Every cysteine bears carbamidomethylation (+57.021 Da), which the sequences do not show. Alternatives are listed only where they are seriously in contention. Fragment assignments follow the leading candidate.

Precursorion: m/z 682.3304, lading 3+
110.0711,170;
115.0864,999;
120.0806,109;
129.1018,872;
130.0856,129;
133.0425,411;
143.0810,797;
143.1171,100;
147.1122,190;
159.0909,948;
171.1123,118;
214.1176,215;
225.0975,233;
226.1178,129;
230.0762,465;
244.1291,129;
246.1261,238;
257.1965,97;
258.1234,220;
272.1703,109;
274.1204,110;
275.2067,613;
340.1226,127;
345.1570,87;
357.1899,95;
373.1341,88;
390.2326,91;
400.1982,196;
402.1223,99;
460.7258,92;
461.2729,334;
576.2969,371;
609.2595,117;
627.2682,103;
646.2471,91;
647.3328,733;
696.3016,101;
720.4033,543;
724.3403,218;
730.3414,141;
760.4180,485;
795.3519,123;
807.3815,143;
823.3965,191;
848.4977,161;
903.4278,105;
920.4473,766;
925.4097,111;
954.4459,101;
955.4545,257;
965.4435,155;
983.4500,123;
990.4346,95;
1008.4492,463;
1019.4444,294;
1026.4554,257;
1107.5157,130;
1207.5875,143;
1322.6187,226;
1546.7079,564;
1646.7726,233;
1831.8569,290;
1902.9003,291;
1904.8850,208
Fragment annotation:
m/z 110.0711: Imm-H
m/z 115.0864: a1+
m/z 129.1018: y1-H2O+
m/z 130.0856: y1-NH3+
m/z 133.0425: Imm-C(cam)
m/z 143.0810: b1+
m/z 147.1122: y1+
m/z 159.0909: Imm-W
m/z 214.1176: b2+
m/z 225.0975: internal SH
m/z 244.1291: internal DK
m/z 246.1261: internal CL-CO
m/z 257.1965: y2-H2O+
m/z 258.1234: internal AW
m/z 274.1204: internal CL
m/z 275.2067: y2+
m/z 340.1226: internal SHD
m/z 345.1570: internal CLA
m/z 357.1899: internal AWV
m/z 373.1341: internal ADAD
m/z 390.2326: y3+
m/z 400.1982: b3+
m/z 460.7258: y8++
m/z 461.2729: y4+
m/z 576.2969: y5+
m/z 647.3328: y6+
m/z 730.3414: y13++
m/z 760.4180: y7+
m/z 823.3965: y15++
m/z 903.4278: y8-NH3+
m/z 920.4473: y8+
m/z 925.4097: b8+
m/z 1008.4492: b9-H2O+
m/z 1026.4554: b9+
m/z 1107.5157: b10-H2O+
m/z 1207.5875: y11+
m/z 1322.6187: y12+
m/z 1546.7079: y14+
m/z 1831.8569: y16+
m/z 1902.9003: y17+
Candidate peptides:
1. (carb)-VAWVSHDSTVCLADADKK (prob. 85%)
Mods: carbamylation on the N-terminus | Chemical formula: C87H137N25O30S | Monoisotopic mass: 2043.9684 Da | Precursor mass error: +0.5 ppm | Share of listed intensity explained: 75% | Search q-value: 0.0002 | Source protein: Actin-related protein 2/3 complex subunit 1B (ARPC1B, O15143) | Protein positions: 217-234 | Species: Homo sapiens | Measured neutral mass: 2043.969 Da

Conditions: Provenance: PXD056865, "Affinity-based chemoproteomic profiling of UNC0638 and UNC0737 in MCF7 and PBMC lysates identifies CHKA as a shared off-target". The specimen is from Homo sapiens. Sample details: strain: peripheral blood mononuclear cells; material: whole cell lysate; extract: affinity pull-down on immobilised UNC0965 (biotinylated UNC0638). The digest was prepared with trypsin. Tandem mass spectra were obtained on Q Exactive. Charge deconvolution was applied to those fragments whose charge was readable.